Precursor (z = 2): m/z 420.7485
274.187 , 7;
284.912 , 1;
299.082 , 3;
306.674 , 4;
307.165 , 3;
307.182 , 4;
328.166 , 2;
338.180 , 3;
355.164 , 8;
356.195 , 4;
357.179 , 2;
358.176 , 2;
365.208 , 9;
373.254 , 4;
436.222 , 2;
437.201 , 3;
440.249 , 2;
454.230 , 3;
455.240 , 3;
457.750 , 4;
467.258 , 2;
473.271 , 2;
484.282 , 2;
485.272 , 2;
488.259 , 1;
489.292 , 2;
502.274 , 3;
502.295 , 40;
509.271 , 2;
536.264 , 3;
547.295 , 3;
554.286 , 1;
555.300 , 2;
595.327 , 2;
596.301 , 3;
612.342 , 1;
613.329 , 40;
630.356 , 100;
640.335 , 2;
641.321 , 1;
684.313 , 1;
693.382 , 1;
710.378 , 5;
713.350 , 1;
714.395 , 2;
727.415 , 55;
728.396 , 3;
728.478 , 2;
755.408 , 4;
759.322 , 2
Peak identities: 274.187 (y2+), 373.254 (y3+), 502.295 (y4+), 630.356 (y5+), 727.415 (y6+), 484.282 (y4-H2O+), 485.272 (y4-NH3+), 612.342 (y5-H2O+), 613.329 (y5-NH3+), 306.674 (y5-H2O++), 307.165 (y5-NH3++), 710.378 (y6-NH3+), 357.179 (internal QEV), 454.230 (internal PQEV)
Possible sequences:
* LPQEVVR - confident, 99%
Modifications: none | Molecular formula: C37H65N11O11 | Mass error: -4.8 ppm | Bonds covered: 5 of 6 | Measured neutral mass: 839.482 Da | Stretches of unproven order: V6-R7

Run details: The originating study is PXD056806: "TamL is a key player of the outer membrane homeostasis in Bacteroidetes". Derived from Flavobacterium johnsoniae. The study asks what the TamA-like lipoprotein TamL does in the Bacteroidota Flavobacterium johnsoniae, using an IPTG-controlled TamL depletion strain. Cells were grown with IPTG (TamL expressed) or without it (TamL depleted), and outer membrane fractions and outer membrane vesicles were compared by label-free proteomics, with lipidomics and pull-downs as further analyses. Recorded for this sample: medium: CYE medium. The proteins had been digested by trypsin. Run on timsTOF Pro.